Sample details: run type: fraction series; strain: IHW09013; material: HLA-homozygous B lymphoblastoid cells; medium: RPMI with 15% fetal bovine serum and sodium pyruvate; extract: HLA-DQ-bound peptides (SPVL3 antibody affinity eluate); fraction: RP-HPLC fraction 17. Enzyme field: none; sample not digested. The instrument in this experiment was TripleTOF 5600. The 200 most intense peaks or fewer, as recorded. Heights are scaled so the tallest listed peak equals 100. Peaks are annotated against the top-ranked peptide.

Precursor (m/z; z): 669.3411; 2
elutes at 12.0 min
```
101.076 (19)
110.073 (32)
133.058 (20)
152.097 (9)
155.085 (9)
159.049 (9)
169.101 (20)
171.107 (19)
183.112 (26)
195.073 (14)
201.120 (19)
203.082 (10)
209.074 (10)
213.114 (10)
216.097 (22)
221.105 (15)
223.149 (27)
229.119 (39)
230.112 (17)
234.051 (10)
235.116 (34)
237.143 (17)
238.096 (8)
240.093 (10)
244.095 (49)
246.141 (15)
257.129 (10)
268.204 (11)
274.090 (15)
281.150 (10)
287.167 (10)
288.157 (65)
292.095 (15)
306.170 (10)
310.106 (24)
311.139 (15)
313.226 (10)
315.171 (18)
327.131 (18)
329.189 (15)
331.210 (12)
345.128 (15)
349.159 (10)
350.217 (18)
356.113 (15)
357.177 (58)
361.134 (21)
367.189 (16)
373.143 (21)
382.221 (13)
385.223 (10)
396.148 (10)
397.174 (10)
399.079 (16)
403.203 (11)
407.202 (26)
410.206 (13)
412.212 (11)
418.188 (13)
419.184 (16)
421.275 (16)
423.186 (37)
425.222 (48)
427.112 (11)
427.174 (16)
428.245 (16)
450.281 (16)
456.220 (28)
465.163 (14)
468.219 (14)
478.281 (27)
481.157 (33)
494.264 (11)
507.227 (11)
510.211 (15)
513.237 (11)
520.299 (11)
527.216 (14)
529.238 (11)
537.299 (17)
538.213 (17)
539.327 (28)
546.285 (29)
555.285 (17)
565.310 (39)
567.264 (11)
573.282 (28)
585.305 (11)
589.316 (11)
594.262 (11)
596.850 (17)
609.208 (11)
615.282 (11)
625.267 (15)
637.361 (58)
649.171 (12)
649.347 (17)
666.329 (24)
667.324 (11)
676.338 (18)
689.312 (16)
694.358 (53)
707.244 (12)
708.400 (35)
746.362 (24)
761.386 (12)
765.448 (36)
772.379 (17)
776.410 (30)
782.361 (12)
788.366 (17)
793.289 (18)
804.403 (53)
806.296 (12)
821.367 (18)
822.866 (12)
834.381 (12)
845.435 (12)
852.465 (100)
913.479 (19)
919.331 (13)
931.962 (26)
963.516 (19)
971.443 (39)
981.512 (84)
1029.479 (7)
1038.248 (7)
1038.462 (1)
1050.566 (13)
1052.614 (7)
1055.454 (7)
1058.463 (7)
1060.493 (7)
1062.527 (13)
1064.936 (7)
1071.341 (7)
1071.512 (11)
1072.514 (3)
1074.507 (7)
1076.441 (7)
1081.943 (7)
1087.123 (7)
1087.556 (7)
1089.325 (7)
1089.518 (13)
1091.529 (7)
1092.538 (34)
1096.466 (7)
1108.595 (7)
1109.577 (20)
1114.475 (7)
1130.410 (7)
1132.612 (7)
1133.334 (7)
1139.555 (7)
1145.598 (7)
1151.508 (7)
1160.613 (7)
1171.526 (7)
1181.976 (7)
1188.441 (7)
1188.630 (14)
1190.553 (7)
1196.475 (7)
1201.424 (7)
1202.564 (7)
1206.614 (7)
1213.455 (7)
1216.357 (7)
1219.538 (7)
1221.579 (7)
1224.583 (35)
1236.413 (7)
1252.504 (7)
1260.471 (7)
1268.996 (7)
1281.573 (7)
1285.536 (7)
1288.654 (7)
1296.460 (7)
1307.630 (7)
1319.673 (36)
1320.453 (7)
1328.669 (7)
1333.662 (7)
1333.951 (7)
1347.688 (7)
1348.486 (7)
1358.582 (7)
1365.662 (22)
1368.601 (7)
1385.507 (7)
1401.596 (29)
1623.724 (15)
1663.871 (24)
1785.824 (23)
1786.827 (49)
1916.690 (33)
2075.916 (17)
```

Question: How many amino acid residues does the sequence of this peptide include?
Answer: Peptide length = 13 residues.

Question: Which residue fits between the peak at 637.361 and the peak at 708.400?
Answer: gap=71.039; residue=alanine (A); residue mass=71.037

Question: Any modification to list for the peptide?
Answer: No.

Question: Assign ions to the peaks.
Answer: 288.157 -> y3 +PAT; 425.222 -> y4 +H; 637.361 -> y6 +VI; 708.400 -> y7 +A; 765.448 -> y8 +G; 852.465 -> y9 +S; 981.512 -> y10 +E; 1109.577 -> y11 +Q; 555.285 -> y11++; 1224.583 -> y12 +D; 229.119 -> b2 +LD; 357.177 -> b3 +Q; 913.479 -> b9; 1050.566 -> b10 +H; 407.202 -> y4-H2O; 520.299 -> y5-H2O; 963.516 -> y10-H2O; 1091.529 -> y11-H2O; 1092.538 -> y11-NH3; 546.285 -> y11-H2O++; 1206.614 -> y12-H2O; 468.219 -> b4-H2O; 782.361 -> b8-H2O; 565.310 -> b11-H2O++; 201.120 -> a2; 329.189 -> a3; 216.097 -> internal SGA; 315.171 -> internal SGAV; 350.217 -> internal VIH; 373.143 -> internal DQE; 110.073 -> Imm-H

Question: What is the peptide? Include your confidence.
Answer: LDQESGAVIHPAT (high)

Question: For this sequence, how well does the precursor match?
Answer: Compared with the calculated m/z (669.3384), the error amounts to +4.0 ppm.

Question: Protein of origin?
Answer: Tumor necrosis factor receptor superfamily member 19 (TNFRSF19, Q9NS68), residues 398 to 410.

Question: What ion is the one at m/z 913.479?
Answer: It is b9 at m/z 913.479: the first 9 residues (LDQESGAVI), charge 1+.